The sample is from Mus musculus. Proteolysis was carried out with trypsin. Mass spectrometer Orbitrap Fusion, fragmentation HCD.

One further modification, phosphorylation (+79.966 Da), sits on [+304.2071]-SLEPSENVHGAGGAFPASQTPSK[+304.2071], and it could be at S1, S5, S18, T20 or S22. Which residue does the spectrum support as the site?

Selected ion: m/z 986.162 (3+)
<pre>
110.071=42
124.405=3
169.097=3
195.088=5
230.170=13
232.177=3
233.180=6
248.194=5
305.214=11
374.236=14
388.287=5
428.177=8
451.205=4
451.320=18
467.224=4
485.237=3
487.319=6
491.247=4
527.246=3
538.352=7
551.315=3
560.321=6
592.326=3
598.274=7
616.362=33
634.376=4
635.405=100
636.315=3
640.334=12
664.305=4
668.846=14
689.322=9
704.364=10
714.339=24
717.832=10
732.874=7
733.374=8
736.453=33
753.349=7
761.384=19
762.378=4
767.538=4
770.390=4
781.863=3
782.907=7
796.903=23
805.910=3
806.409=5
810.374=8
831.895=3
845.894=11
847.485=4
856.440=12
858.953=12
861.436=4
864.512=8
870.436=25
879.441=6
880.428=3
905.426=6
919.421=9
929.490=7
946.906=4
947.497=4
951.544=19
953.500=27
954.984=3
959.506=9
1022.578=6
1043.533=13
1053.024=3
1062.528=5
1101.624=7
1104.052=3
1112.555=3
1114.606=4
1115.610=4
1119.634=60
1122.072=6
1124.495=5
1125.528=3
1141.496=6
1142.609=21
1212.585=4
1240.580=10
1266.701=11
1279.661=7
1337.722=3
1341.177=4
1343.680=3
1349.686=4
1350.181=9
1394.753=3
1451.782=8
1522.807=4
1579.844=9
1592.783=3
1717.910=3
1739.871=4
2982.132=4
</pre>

b3 at 714.339 and y20^2+ at 1122.072 can be explained by S1 but not by S5. Looking at b3 at 714.339, y6 at 951.544 and y8 at 1119.634, the match is with S1, not with S18. Judged by b3 at 714.339, y4 at 736.453 and y8 at 1119.634, the fit is to S1 and not to T20. Localized to S1: [+304.2071]-S[+79.9663]LEPSENVHGAGGAFPASQTPSK[+304.2071].

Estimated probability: 0.99
Interpreted peaks: immonium H at 110.071, internal-PA at 169.097, internal-HG at 195.088, cleaved tag at 305.214, internal-PSEN at 428.177, y1 at 451.320, internal-PASQT at 485.237, b2-H3PO4 at 487.319, internal-PSENV at 527.246, y2 at 538.352, y8-H2O^2+ at 551.315, y8^2+ at 560.321, b3-H3PO4 at 616.362, y3 at 635.405, b9-H3PO4^2+ at 640.334, internal-PSENVH at 664.305, b10-H3PO4^2+ at 668.846, b9^2+ at 689.322, b11-H3PO4^2+ at 704.364, b3 at 714.339, b10^2+ at 717.832, b12-H3PO4^2+ at 732.874, b12-H3PO4^2+ 13C at 733.374, y4 at 736.453, b11^2+ at 753.349, b13-H3PO4^2+ at 761.384, b12^2+ at 781.863, b14-H3PO4^2+ at 796.903, b13^2+ at 810.374, b14^2+ at 845.894, y5-NH3 at 847.485, y15^2+ at 858.953, y5 at 864.512, b15-H3PO4^2+ at 870.436, b15^2+ at 919.421, b6-H3PO4 at 929.490, y6 at 951.544, parent-H3PO4^3+ at 953.500, y7 at 1022.578, b7-H3PO4 at 1043.533, y8-H2O at 1101.624, b20-H3PO4^2+ at 1112.555, y8 at 1119.634, y20^2+ at 1122.072, b8-H3PO4 at 1142.609, a8 at 1212.585, b8 at 1240.580, y9 at 1266.701, b9-H3PO4 at 1279.661, y11 at 1394.753, y12 at 1451.782, y13 at 1522.807, y14 at 1579.844, b15-H3PO4 at 1739.871